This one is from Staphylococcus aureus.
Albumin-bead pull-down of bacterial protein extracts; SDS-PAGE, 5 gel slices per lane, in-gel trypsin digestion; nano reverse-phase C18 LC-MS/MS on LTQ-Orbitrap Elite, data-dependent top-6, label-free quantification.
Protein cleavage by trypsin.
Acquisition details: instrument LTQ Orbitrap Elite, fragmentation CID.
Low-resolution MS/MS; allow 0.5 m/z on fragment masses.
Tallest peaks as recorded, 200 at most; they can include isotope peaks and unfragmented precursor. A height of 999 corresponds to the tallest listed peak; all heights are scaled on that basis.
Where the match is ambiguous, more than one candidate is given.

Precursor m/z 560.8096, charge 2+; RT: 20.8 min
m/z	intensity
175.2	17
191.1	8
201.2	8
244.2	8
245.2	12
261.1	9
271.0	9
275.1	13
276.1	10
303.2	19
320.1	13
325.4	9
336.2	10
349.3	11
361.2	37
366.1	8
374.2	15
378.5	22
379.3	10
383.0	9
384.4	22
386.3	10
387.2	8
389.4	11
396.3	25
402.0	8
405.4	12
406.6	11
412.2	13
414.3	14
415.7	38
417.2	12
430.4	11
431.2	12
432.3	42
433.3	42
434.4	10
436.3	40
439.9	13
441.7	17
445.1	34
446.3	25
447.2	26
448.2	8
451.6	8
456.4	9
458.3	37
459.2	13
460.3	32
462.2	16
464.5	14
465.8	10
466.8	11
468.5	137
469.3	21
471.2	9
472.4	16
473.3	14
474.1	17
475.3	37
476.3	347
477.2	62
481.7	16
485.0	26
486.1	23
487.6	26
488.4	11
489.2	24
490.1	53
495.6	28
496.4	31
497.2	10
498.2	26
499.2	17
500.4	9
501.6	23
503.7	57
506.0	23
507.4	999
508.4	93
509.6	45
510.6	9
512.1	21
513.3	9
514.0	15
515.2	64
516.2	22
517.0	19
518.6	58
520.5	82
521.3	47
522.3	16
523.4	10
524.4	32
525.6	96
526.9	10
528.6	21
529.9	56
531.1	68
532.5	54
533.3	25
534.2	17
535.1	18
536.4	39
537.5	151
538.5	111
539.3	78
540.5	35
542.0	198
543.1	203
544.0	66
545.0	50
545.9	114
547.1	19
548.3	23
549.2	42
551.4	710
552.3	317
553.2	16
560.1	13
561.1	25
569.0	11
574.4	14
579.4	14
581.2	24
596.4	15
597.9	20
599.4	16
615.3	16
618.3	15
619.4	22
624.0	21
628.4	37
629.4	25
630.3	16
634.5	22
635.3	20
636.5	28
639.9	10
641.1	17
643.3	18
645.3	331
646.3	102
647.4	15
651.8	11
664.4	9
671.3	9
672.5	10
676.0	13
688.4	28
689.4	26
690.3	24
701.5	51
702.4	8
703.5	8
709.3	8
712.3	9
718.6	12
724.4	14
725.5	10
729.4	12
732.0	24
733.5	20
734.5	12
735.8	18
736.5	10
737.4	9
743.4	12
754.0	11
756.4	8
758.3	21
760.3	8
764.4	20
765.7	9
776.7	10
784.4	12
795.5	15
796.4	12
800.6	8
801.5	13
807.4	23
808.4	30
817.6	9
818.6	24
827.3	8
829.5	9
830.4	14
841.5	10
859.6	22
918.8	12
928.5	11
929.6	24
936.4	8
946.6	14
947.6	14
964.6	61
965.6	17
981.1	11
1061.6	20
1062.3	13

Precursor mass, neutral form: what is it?
1119.605 Da, calculated as (m/z − 1.00728) × 2.

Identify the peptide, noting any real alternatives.
RYIPDITSR
Certainty: 0.99

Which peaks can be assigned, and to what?
458.3 -> y4-H2O; 459.2 -> y4-H2O iso1; 476.3 -> y4; 477.2 -> y4 iso1; 551.4 -> prec-H2O²⁺; 645.3 -> b5; 646.3 -> b5 iso1; 688.4 -> y6; 758.3 -> b6; 859.6 -> b7; 964.6 -> y8; 965.6 -> y8 iso1

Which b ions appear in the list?
b5, b6 and b7.